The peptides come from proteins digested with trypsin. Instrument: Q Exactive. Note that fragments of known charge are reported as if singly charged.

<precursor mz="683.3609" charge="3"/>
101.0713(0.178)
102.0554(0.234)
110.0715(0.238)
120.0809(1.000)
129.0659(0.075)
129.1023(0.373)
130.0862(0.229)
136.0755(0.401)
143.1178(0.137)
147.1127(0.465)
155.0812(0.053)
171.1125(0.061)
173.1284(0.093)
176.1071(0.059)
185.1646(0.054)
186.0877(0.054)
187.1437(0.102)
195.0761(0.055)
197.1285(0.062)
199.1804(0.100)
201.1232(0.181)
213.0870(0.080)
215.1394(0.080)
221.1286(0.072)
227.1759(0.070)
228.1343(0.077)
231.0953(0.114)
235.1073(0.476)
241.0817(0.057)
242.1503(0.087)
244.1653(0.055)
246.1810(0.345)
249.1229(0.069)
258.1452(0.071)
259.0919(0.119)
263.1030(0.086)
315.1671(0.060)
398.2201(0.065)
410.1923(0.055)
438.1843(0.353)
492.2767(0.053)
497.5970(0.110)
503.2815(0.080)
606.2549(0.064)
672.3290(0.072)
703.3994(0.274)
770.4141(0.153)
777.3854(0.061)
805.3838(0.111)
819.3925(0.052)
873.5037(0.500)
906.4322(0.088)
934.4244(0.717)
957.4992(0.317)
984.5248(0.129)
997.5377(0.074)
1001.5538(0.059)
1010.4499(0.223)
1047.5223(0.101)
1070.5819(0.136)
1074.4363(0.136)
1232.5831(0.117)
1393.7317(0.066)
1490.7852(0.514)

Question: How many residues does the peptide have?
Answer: Length: 18 residues.

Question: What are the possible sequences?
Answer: DFESRGIEIQGISLNLEK (99%)

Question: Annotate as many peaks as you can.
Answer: 101.0713 [Q immonium], 102.0554 [E immonium], 120.0809 [F immonium], 129.1023 [y1-H2O], 130.0862 [y1-NH3], 143.1178 [internal GI-CO], 147.1127 [y1], 171.1125 [internal GI], 173.1284 [internal IS-CO], 186.0877 [internal QG], 201.1232 [internal IS], 228.1343 [internal LN], 235.1073 [a2], 242.1503 [internal IQ], 258.1452 [y2-H2O], 263.1030 [b2], 315.1671 [internal SLN], 492.2767 [y9-H2O 2+], 503.2815 [y4], 703.3994 [y6], 777.3854 [a7], 805.3838 [b7], 873.5037 [y8], 906.4322 [a8], 934.4244 [b8], 984.5248 [y9-NH3], 1001.5538 [y9], 1047.5223 [b9], 1232.5831 [b11]

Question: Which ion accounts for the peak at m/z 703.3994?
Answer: m/z: 703.3994 | Ion: y6 | Description: the last 6 residues (SLNLEK), charge 1+